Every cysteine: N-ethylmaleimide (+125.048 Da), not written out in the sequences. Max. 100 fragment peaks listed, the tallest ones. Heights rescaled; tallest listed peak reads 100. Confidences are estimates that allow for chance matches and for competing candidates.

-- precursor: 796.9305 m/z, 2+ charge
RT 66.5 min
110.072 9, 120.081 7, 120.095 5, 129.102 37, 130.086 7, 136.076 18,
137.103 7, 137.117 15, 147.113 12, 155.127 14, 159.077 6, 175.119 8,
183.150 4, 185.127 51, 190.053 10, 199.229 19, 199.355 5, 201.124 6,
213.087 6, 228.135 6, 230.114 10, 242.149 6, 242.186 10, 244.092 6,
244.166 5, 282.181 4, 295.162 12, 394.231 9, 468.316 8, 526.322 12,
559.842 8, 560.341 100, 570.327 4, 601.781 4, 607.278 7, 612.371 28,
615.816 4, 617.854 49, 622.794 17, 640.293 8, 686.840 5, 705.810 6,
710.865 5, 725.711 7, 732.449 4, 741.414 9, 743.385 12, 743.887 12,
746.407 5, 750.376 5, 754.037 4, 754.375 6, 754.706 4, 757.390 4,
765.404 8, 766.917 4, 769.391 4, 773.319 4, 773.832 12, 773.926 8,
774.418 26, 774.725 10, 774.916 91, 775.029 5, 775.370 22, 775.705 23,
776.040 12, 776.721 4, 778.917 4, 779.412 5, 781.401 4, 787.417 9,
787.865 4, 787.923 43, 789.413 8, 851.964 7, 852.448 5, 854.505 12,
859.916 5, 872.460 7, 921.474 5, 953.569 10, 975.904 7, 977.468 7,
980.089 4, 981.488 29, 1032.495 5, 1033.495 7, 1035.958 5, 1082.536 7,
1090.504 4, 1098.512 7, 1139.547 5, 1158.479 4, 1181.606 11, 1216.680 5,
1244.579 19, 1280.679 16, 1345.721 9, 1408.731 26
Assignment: TQEDR[Label:13C(6)15N(4)]VIETVVQR[Label:13C(6)15N(4)]
Match probability: 99%
Mods: a heavy SILAC label on R5 and a heavy SILAC label on R13
Formula: C53[13C]12H113N13[15N]8O24
Calculated mass: 1591.8433 Da
Bonds covered: 12 of 12
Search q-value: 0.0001
Protein match: procollagen-proline 4-dioxygenase (PH4alphaEFB, Q9VA69)
Organism: Drosophila melanogaster
Precursor neutral mass: 1591.846 Da
Residues whose order the peaks leave open: none
Ions assigned:
- y1+, 185.127
- y5+, 612.371
- y6+, 741.414
- y7+, 854.505
- y8+, 953.569
- y9++, 560.341
- y10++, 617.854
- y12++, 746.407
- b2+, 230.114
- b5+, 640.293
- b7+, 852.448
- b8+, 981.488
- b9+, 1082.536
- b10+, 1181.606
- b11+, 1280.679
- b12+, 1408.731
- b2-NH3+, 213.087
- prec-H2O++, 787.923

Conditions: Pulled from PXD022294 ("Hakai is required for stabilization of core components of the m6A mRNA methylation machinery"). Sample from Drosophila melanogaster. Experimental condition: strain: S2R+; material: cells; silac mix: Hakai knockdown (heavy) vs lacZ control knockdown (light), forward. The digestion used trypsin. Mass spectrometer Q Exactive Plus, fragmentation HCD.